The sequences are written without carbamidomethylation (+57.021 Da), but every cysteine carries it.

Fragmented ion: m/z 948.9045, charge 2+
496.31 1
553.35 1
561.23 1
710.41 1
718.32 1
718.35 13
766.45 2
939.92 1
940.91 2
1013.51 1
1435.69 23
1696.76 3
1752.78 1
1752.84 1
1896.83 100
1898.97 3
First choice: SGGGGSGTCYSCGGVGHIAR
Estimated probability: 0.60
Fragment annotation: [(496.31, "y4"), (1013.51, "y10"), (1752.78, "y18"), (561.23, "b8"), (939.92, "precursor-H2O++")]

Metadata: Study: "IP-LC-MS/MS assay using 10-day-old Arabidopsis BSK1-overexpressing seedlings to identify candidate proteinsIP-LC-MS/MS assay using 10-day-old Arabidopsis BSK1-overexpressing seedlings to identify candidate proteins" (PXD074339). This one is from Arabidopsis thaliana. Sample details: material: seedlings; time: 10 days; extract: anti-GFP immunoprecipitation. Proteolytic enzyme: trypsin. Fragmentation by CID; spectra measured on timsTOF Pro.